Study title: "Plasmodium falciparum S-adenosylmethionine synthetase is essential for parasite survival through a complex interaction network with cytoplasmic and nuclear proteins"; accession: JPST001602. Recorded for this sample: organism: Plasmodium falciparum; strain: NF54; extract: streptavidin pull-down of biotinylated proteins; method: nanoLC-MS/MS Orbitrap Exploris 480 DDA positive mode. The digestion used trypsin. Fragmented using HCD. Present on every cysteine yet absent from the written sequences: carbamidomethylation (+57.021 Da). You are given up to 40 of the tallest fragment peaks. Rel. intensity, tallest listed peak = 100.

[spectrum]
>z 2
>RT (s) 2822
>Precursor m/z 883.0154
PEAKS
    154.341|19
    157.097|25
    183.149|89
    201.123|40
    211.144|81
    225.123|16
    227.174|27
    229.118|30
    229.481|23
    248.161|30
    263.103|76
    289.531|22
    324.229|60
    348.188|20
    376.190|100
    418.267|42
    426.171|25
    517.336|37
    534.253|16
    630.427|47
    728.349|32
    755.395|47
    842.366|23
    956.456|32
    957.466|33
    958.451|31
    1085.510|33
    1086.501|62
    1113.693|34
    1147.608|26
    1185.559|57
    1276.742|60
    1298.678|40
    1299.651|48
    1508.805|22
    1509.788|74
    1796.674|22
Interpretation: FDLLYEQIILVGITK
Chance of being right: 0.99
Modifications: none; Formula: C85H137N17O23; Monoisotopic mass: 1764.0073 Da; Precursor mass error: +5.1 ppm; Share of listed intensity explained: 31%; Bonds covered: 8 of 14; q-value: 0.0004; Measured neutral mass: 1764.016 Da
Ion assignments: 248.161: y2, 418.267: y4, 517.336: y5, 630.427: y6, 1113.693: y10, 1276.742: y11, 263.103: b2, 376.190: b3, 348.188: a3, 534.253: int. LYEQ